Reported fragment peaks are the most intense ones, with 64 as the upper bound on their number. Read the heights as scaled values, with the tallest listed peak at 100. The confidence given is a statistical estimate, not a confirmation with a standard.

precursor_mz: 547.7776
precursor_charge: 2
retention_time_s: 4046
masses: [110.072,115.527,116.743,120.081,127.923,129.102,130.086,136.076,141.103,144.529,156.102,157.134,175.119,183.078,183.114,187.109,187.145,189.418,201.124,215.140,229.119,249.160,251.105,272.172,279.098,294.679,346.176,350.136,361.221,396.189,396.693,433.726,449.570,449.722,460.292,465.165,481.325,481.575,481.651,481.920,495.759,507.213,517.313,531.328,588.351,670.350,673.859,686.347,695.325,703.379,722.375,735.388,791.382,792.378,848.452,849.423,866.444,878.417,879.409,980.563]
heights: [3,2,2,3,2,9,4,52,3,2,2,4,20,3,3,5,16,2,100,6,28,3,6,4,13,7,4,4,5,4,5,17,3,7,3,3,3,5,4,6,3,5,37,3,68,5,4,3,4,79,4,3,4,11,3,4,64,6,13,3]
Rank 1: DLYDAGVK[Carboxymethyl]R (prob. 75%) or other (prob. 25%)
Precursor neutral mass: 1093.541 Da
Peaks accounted for:
201.124	a2
703.379	y6
588.351	y5
866.444	y7
136.076	immonium Y
517.313	y4
229.119	b2
175.119	y1
433.726	y7++
279.098	internal-YD
294.679	y5++
251.105	internal-YD-CO
507.213	b4
361.221	y2
849.423	y7-NH3
350.136	internal-YDA
460.292	y3
686.347	y6-NH3

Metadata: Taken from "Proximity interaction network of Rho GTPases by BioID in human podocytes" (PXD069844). The specimen is from Homo sapiens. Recorded for this sample: material: immortalized podocytes, streptavidin pulldown; treatment: BioID bait Rac1; genotype: wild type. Digestion was done with trypsin. Instrument for these spectra: Orbitrap Fusion.